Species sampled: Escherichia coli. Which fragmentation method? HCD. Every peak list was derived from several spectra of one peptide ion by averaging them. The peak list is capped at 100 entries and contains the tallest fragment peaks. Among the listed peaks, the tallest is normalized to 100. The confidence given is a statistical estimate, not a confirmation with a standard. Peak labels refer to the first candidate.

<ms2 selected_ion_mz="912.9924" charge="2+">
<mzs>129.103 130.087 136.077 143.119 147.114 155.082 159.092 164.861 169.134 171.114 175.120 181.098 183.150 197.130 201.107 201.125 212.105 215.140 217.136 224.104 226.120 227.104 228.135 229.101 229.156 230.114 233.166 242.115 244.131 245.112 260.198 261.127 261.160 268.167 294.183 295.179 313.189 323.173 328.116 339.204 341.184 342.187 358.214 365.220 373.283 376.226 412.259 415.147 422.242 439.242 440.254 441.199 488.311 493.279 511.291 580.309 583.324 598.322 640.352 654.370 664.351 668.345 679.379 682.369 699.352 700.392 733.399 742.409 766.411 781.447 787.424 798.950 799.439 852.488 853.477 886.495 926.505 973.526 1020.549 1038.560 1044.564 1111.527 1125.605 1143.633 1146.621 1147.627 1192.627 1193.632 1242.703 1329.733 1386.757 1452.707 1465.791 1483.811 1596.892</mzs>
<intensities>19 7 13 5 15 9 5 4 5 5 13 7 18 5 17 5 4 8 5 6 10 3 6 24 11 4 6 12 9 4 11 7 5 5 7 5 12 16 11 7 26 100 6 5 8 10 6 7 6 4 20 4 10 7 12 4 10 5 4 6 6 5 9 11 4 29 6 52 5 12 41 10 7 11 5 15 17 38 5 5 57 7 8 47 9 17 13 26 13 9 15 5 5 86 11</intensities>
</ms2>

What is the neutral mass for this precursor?
Multiplying (m/z − 1.00728) by 2 gives a neutral mass of 1823.970 Da.

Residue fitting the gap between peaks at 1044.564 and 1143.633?
Between the peaks lies a gap of 99.069, matching valine (V), for which the residue mass is 99.068.

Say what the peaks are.
147.11 = y1 +K, 260.20 = y2 +L, 373.28 = y3 +L, 488.31 = y4 +D, 700.39 = y6 +PD, 787.42 = y7 +S, 886.50 = y8 +V, 973.53 = y9 +S, 1044.56 = y10 +A, 1143.63 = y11 +V, 1242.70 = y12 +V, 1329.73 = y13 +S, 1386.76 = y14 +G, 1483.81 = y15 +P, 742.41 = y15 2+, 1596.89 = y16 +L, 798.95 = y16 2+, 229.10 = b2 +MP, 342.19 = b3 +L, 439.24 = b4 +P, 682.37 = b7 +GSV, 1125.61 = b12, 1452.71 = b15 +PDD, 129.10 = y1-H2O, 130.09 = y1-NH3, 1465.79 = y15-H2O, 733.40 = y15-H2O 2+, 664.35 = b7-H2O, 201.11 = a2, 654.37 = a7, 143.12 = VA-CO internal, 155.08 = PG internal, 171.11 = VA internal, 224.10 = PGS-H2O internal, 226.12 = GSV-H2O internal, 242.12 = PGS internal, 244.13 = GSV internal, 268.17 = LPG internal, 328.12 = PDD internal, 341.18 = PGSV internal, 365.22 = PLPG internal, 415.15 = SPDD internal, 440.25 = PGSVV internal, 441.20 = PDDL internal, 511.29 = PGSVVA internal, 799.44 = y16 2+ M+1

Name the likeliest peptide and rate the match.
MPLPGSVVASVSPDDLLK
Probability correct: 99%

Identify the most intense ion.
The signal at m/z 342.187 corresponds to b3, namely the first 3 residues (MPL), charge 1+.

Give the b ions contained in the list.
b2, b3, b4, b7, b12 and b15.

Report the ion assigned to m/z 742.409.
It is y15 2+ at m/z 742.409: the last 15 residues (PGSVVASVSPDDLLK), charge 2+.

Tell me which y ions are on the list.
y1, y2, y3, y4, y6, y7, y8, y9, y10, y11, y12, y13, y14, y15 and y16.